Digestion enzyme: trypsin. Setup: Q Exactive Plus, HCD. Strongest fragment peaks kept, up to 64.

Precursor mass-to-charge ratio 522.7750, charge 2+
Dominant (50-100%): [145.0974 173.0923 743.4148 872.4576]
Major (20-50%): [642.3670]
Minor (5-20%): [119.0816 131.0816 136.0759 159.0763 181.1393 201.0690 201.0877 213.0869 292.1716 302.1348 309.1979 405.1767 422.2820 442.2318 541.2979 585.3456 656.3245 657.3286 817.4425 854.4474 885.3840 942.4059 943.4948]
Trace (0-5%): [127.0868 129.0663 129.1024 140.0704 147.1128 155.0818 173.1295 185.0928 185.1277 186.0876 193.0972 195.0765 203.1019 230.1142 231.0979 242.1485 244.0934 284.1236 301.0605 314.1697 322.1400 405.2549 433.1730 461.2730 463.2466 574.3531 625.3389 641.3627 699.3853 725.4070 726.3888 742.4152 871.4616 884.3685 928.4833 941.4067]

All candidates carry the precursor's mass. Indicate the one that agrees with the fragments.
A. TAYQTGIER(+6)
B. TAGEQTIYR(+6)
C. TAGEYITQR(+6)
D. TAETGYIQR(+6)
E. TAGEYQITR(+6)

(D)

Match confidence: almost certain, 99%
Ions assigned:
181.1393  y1 +R(+6)
309.1979  y2 +Q
422.2820  y3 +I
585.3456  y4 +Y
642.3670  y5 +G
743.4148  y6 +T
872.4576  y7 +E
943.4948  y8 +A
173.0923  b2 +TA
302.1348  b3 +E
292.1716  y2-17
405.2549  y3-17
625.3389  y5-17
725.4070  y6-18
726.3888  y6-17
854.4474  y7-18
463.2466  y8-18^2+
155.0818  b2-18
284.1236  b3-18
145.0974  a2
131.0816  TG-28 internal
159.0763  TG internal
201.0877  AE internal
203.1019  ET-28 internal
213.0869  ET-18 internal
231.0979  ET internal
242.1485  IQ internal
322.1400  TGY internal
136.0759  imm. Y